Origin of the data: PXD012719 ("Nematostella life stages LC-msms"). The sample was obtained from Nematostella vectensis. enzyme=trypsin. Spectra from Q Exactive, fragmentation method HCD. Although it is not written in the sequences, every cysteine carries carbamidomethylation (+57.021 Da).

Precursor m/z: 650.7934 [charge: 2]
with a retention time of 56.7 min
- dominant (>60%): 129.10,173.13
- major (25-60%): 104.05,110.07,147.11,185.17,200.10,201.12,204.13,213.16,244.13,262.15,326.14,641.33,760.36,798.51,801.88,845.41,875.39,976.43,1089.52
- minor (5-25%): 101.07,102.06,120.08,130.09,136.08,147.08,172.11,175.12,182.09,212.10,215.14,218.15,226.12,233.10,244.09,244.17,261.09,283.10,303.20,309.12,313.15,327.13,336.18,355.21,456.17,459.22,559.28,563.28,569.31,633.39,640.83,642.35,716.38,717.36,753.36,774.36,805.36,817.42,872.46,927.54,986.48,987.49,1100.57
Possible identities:
1. [Gln->pyro-Glu]-QTNEEFDVHAK (almost certain, 99%)
Molecular formula: C56H81N15O21; Calculated monoisotopic mass: 1299.5731 Da; Matched intensity: 28%; Cleavages seen: 7 of 10; Protein match: Glycerol-3-phosphate dehydrogenase (NEMVEDRAFT_v1g246617, A7SPN7); Observed mass: 1299.572 Da; Residues whose order the peaks leave open: Q1-N3, D7-V8
Fragment annotation: y1 147.11, y2 218.15, y3 355.21, y5 569.31, y6 716.38, y7 845.41, b3 327.13, b4 456.17, y1-H2O 129.10, y1-NH3 130.09, y2-NH3 201.12, b3-H2O 309.12, immonium Q 101.07, immonium E 102.06, immonium H 110.07, immonium F 120.08